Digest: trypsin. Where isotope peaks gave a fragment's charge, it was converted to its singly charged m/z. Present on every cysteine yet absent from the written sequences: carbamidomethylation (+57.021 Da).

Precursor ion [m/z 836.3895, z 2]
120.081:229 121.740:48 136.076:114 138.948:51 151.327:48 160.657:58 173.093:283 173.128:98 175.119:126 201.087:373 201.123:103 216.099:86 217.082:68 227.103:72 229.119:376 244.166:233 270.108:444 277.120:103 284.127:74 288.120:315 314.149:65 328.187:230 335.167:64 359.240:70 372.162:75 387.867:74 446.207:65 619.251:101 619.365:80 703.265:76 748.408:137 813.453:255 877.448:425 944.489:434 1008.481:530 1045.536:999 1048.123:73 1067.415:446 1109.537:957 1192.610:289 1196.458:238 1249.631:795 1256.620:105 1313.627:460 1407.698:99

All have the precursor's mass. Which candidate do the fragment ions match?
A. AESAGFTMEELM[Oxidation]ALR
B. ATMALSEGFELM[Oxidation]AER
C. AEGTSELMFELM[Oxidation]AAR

Answer: A

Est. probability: 0.99
Peak labels: 120.081 immonium F, 173.093 a2, 175.119 y1, 201.087 b2, 216.099 internal-SAG, 217.082 internal-ES, 270.108 b3-H2O, 288.120 b3, 359.240 y3, 619.365 y5, 748.408 y6, 813.453 y7-CH4SO, 877.448 y7, 944.489 y8-CH4SO, 1008.481 y8, 1045.536 y9-CH4SO, 1109.537 y9, 1192.610 y10-CH4SO, 1249.631 y11-CH4SO, 1256.620 y10, 1313.627 y11, 1407.698 y13-CH4SO